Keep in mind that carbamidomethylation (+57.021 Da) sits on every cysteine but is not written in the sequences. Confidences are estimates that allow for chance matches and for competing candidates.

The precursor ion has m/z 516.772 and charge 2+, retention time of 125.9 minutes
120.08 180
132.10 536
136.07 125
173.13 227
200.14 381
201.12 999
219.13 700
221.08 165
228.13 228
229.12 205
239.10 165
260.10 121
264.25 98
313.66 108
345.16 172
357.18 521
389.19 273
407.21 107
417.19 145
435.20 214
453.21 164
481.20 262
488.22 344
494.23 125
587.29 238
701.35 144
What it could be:
- DLQMVNISL (99%)
Modified residues: none; Molecular formula: C44H77N11O15S; Explained intensity: 62%; Bonds covered: 6 of 8; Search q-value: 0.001; Specificity: one end was not made by the enzyme
Identified fragments:
132.10: y(1)
219.13: y(2)
229.12: b(2)
357.18: b(3)
488.22: b(4)
587.29: b(5)
201.12: a(2)
200.14: internal NI-28
228.13: internal NI
345.16: internal MVN

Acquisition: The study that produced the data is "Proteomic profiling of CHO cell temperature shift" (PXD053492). The sample under study is from Cricetulus griseus. The sample: strain: CHO-K1 (monoclonal antibody producing); material: cells; medium: SFM-II; treatment: 37 °C (no shift). Protease used: trypsin. Instrument: Orbitrap Eclipse; fragmentation: HCD.